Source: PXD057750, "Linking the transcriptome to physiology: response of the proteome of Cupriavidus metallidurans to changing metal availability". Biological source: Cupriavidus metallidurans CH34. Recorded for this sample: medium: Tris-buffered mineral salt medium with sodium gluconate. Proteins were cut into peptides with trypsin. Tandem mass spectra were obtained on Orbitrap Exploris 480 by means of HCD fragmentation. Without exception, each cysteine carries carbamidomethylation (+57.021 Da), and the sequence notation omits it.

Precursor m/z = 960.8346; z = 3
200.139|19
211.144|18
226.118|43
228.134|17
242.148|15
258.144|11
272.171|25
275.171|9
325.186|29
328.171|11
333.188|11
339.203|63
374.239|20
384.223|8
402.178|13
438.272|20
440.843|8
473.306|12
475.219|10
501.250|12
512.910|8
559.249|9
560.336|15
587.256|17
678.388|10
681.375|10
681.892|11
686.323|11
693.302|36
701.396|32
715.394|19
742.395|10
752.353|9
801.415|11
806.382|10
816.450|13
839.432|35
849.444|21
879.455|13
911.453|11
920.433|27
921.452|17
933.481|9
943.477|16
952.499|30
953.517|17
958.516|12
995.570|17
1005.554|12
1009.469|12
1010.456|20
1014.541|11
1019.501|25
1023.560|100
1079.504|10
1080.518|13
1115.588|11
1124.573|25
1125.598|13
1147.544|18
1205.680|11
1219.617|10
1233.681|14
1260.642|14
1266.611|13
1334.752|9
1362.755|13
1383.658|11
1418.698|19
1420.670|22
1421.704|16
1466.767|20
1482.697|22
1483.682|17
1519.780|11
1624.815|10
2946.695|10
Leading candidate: LSAQRPADLAPLQVCIQVNISNEDTK
Confidence in the match: 90%
Elemental formula: C122H206N36O42S | Explained intensity: 32% | Cleavages seen: 11 of 25 | Protein's organism: Cupriavidus metallidurans | Measured neutral mass: 2879.482 Da | Stretches of unproven order: L1-D8, L9-A10, P11-L12, S21-K26
Interpreted peaks:
* 1023.560 = b10
* 339.203 = internal PLQ
* 693.302 = y6
* 839.432 = b8
* 920.433 = y8
* 1019.501 = y9
* 1420.670 = y12
* 438.272 = internal PLQV
* 1147.544 = y10
* 1233.681 = b12
* 1260.642 = y11
* 402.178 = internal CIQ
* 1005.554 = b10-18
* 501.250 = y9-18^2
* 681.375 = b13^2
* 806.382 = y7